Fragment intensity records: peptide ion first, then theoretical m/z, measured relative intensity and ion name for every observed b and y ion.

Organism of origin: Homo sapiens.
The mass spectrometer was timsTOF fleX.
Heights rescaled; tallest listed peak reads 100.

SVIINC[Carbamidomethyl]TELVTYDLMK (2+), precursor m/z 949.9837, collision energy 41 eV
770.375 (19) <y6>
869.444 (100) <y7>
917.440 (48) <b8>
982.528 (48) <y8>
1030.524 (98) <b9>
1111.570 (67) <y9>

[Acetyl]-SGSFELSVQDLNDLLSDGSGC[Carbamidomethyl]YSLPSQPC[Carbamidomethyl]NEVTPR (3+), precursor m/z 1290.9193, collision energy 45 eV
750.330 (18) <b7>
849.399 (52) <b8>
875.404 (31) <y7>
904.409 (85) <y15²⁺>
932.919 (51) <y16²⁺>
972.457 (85) <y8>
976.435 (66) <y17²⁺>
977.457 (30) <b9>
1004.946 (100) <y18²⁺>
1062.460 (69) <y19²⁺>
1092.484 (40) <b10>
1100.515 (34) <y9>
1105.976 (98) <y20²⁺>
1187.547 (72) <y10>
1284.600 (37) <y11>

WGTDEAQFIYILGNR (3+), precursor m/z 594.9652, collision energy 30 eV
460.183 (46) <b4>
788.321 (100) <b7>
935.389 (40) <b8>
995.567 (53) <y8>
1048.473 (65) <b9>
1211.537 (51) <b10>

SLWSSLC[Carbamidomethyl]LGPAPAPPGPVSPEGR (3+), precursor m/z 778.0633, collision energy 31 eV
834.381 (20) <b7>
886.462 (46) <y18²⁺>
895.463 (80) <y9>
929.978 (83) <y19²⁺>
947.466 (88) <b8>
973.494 (72) <y20²⁺>
992.516 (100) <y10>
1004.487 (87) <b9>
1063.553 (51) <y11>
1066.533 (58) <y21²⁺>
1101.540 (61) <b10>
1160.606 (55) <y12>
1172.577 (35) <b11>
1231.643 (77) <y13>

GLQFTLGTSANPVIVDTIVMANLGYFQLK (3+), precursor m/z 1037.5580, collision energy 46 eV
755.409 (58) <y6>
818.441 (94) <b8>
905.473 (50) <b9>
982.536 (83) <y8>
1053.573 (100) <y9>
1090.553 (44) <b11>

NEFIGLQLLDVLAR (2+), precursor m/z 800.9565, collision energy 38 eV
674.351 (22) <b6>
799.504 (38) <y7>
915.493 (12) <b8>
927.562 (100) <y8>
1040.646 (41) <y9>
1097.668 (41) <y10>
1210.752 (22) <y11>
1355.757 (27) <b12>